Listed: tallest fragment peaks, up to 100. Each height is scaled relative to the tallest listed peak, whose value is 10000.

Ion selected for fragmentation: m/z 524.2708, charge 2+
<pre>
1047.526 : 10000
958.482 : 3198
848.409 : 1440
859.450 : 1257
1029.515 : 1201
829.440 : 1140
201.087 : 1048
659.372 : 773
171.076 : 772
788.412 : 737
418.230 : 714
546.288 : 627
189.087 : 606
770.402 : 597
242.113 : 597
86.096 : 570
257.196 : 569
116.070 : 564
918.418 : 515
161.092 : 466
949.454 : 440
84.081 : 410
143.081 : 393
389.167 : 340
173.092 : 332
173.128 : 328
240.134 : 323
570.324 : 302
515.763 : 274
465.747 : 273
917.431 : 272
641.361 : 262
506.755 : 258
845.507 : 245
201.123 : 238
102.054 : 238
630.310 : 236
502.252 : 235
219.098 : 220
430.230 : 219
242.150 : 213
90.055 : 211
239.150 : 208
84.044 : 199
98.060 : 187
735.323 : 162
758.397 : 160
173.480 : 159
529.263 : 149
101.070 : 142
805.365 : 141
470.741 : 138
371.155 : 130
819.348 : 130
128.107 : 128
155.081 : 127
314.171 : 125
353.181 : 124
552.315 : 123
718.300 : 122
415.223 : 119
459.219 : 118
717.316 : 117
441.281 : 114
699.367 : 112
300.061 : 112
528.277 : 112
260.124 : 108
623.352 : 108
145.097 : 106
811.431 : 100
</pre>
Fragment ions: imm E-18 84.044 | imm K-17 84.081 | imm L/I 86.096 | y1 90.055 | imm Q 101.070 | imm E 102.054 | int(TA-28) 145.097 | int(TA-18) 155.081 | a2 161.092 | b2-18 171.076 | int(TA) 173.092 | b2 189.087 | y2-18 201.087 | y2 219.098 | b3-18 242.113 | int(LQ) 242.150 | b3 260.124 | int(AEL) 314.171 | b4-18 371.155 | b4 389.167 | b8(2+) 415.223 | y4 418.230 | y8(2+) 430.230 | int(LQKA) 441.281 | b9-18(2+) 470.741 | b5 502.252 | y5-18 528.277 | y5-17 529.263 | y5 546.288 | b6 630.310 | y6-18 641.361 | y6 659.372 | b7 758.397 | y7-18 770.402 | y7 788.412 | b8-18 811.431 | b8 829.440 | y8 859.450 | b9 958.482 | p 1047.526
Candidates:
1. STAELQKAEA: 0.99
Mods: none
Monoisotopic mass: 1046.5244 Da
Error: +2.5 ppm
Cleavages seen: 8 of 9
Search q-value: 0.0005
Species: Homo sapiens

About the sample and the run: Sampled organism(s): Homo sapiens. Experimental condition: run type: fraction series; strain: SK-N-MC expressing HLA-A*02:01; material: cells; health: Ewing sarcoma; treatment: untreated; extract: HLA class I peptides (bb7.2 immunoprecipitation); fraction: 9. These are peptides measured without any protease digest. Which instrument? Orbitrap Fusion.